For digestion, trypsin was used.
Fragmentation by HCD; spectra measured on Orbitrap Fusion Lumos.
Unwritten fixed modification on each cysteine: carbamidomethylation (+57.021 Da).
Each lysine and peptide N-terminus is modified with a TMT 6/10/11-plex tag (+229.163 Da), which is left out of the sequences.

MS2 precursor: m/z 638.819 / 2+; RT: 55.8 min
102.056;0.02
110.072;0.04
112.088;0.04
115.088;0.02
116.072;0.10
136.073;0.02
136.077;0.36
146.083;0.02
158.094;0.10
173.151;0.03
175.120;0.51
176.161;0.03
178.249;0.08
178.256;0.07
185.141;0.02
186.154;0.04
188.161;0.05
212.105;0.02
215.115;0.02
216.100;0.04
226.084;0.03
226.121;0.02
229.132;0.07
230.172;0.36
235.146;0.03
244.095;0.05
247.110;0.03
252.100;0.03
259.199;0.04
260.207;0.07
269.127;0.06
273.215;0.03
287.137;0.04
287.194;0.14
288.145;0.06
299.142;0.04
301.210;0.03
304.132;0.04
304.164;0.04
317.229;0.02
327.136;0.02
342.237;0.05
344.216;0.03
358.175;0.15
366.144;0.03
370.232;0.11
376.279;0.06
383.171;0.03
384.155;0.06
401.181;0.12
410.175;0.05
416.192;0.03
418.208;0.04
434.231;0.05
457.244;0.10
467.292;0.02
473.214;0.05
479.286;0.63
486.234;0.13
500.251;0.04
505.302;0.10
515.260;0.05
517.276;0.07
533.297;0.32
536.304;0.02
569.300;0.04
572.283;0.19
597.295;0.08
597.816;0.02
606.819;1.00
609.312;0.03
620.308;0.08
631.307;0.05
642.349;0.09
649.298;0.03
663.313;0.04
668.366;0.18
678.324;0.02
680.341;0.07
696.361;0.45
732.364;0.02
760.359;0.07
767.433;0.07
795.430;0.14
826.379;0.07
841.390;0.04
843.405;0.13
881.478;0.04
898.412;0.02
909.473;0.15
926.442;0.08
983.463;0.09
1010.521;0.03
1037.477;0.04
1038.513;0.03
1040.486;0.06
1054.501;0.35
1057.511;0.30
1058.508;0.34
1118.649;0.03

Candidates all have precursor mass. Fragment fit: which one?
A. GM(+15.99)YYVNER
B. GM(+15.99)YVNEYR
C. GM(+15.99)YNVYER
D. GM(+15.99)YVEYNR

It is A, GM(+15.99)YYVNER. Totals of matched b and y ions: 10 for A, 7 for B, 7 for C and 7 for D.

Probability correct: 0.99
Peak assignments:
y1	175.120
y2	304.164
y3	418.208
y4	517.276
y5	680.341
y6	843.405
b1	287.194
b2	434.231
b3	597.295
b4	760.359
y1-NH3	158.094
y2-NH3	287.137
y3-NH3	401.181
y4-NH3	500.251
y5-NH3	663.313
y6-NH3	826.379
y7-CH4SO	926.442
b2-CH4SO	370.232
b3-CH4SO	533.297
b4-CH4SO	696.361
b5-CH4SO	795.430
b6-CH4SO	909.473
b7-CH4SO	1038.513
a1	259.199
a3	569.300
a4	732.364
precursor-CH4SO 2+	606.819
Imm-E	102.056
Imm-R-NH3	112.088
Imm-Y	136.077
whole tag	230.172